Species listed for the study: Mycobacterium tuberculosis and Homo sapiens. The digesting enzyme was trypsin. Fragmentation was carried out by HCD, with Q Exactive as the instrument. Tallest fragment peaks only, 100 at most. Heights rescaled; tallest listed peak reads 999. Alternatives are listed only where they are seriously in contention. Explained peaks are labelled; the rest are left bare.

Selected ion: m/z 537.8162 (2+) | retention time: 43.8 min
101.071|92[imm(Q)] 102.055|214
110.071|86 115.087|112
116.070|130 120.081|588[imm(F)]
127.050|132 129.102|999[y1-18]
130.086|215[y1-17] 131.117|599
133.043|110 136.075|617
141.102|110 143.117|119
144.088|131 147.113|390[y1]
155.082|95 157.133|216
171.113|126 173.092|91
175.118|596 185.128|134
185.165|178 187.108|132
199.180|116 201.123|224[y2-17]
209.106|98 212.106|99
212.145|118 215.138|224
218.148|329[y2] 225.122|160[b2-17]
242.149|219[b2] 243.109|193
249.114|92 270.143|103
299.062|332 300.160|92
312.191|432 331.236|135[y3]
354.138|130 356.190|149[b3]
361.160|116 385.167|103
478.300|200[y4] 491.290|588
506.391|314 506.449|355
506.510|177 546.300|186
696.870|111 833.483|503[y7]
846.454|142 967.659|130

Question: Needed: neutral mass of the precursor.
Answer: Take the m/z, subtract 1.00728, multiply what remains by 2, and you get 1073.618 Da.

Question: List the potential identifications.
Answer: LQNQLFIAK [0.99]

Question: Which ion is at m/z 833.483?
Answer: The m/z 833.483 peak is y7, meaning the last 7 residues (NQLFIAK), charge 1+.

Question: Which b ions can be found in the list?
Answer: b2 and b3.